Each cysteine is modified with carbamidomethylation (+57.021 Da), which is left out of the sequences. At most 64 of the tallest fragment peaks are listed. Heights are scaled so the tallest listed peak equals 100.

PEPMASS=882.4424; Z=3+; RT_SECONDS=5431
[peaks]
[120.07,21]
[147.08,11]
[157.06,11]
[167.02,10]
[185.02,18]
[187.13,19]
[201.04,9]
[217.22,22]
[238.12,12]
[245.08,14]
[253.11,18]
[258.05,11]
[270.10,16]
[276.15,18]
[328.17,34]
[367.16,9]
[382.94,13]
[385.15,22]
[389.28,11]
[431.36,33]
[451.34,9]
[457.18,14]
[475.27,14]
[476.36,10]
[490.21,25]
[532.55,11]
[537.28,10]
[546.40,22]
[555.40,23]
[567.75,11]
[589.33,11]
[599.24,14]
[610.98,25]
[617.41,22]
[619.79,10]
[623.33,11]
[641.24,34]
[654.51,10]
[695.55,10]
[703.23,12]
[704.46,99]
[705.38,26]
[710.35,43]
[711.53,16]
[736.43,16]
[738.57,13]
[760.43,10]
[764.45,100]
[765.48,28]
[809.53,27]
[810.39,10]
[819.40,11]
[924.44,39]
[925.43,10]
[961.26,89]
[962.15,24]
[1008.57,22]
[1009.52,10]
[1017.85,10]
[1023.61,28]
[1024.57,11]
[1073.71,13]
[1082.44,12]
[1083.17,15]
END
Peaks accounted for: 147.08 is y1 +K; 276.15 is y2 +E; 389.28 is y3 +I; 490.21 is y4 +T; 710.35 is y6 +GY; 809.53 is y7 +V; 924.44 is y8 +D; 1023.61 is y9 +V; 704.46 is y13(2+); 819.40 is y15(2+) +TE; 617.41 is b5; 764.45 is b6 +F; 382.94 is b6(2+); 431.36 is b7(2+) +P; 1008.57 is b8 +F; 555.40 is b9(2+) +T; 738.57 is b13-H2O(2+); 589.33 is a5; 736.43 is a6; 120.07 is immonium F; 711.53 is y6 13C; 765.48 is b6 13C; 810.39 is y7 13C; 925.43 is y8 13C; 1009.52 is b8 13C; 1024.57 is y9 13C
Ranking:
1. LRPSYFPFTEPSAEVDVGYTIEK 99%
PTMs: none
Chemical formula: C123H181N27O38
Share of listed intensity explained: 51%
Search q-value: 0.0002
Residues the ladder does not order: L1-Y5, P11-E14, G18-Y19

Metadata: The study's record names Rhizobium sp. Leaf68 and Sphingomonas sp. Leaf257. The proteins underwent trypsin digestion. Spectra were recorded on Orbitrap Fusion using HCD fragmentation. The fragment scans are low resolution (about ±0.5 m/z).